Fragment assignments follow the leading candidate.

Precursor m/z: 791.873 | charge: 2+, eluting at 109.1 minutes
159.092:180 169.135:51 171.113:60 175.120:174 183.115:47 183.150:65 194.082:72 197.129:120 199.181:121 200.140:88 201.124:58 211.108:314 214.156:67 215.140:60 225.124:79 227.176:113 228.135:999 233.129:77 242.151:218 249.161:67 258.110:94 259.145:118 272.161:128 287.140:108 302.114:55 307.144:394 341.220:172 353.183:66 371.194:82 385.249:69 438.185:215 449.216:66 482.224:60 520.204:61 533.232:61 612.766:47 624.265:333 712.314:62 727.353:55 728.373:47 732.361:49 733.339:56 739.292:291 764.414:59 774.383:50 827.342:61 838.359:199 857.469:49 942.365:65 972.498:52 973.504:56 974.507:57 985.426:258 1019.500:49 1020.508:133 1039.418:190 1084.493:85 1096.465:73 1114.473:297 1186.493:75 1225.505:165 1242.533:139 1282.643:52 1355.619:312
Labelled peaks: 307.144 (y(2) +C[+57.0215]K), 438.185 (y(3) +M), 624.265 (y(4) +W), 739.292 (y(5) +D), 838.359 (y(6) +V), 985.426 (y(7) +F), 1114.473 (y(8) +E), 1242.533 (y(9) +Q), 1355.619 (y(10) +L), 228.135 (b(2) +VQ), 341.220 (b(3) +L), 1096.465 (y(8)-H2O), 1225.505 (y(9)-NH3), 612.766 (y(9)-H2O++), 733.339 (y(11)-H2O++), 211.108 (b(2)-NH3), 200.140 (a(2)), 214.156 (QL-CO internal), 242.151 (QL internal), 258.110 (QE internal), 302.114 (DW internal), 353.183 (LQE-H2O internal), 371.194 (LQE internal), 159.092 (imm(W))
Rank 1: VQLQEFVDWMC[+57.0215]K (firm, 99%)
Modified residues: carbamidomethylation on C11
Theoretical neutral mass: 1581.7320 Da
Cleavages seen: 9 of 11
Protein match: Sorting nexin (101740506, A0A8R2G958)

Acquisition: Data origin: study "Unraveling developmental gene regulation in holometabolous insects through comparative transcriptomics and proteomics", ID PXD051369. Sample origin: Bombyx mori. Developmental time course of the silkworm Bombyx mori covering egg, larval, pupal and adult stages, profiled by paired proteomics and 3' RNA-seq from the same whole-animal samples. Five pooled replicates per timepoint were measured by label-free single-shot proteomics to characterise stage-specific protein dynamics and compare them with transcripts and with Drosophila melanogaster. Experimental condition: material: whole animal; time: pupa, day 3 post-pupation; stage: pupa. Digestion: trypsin. The instrument in this experiment was Orbitrap Exploris 480; ions were fragmented by HCD.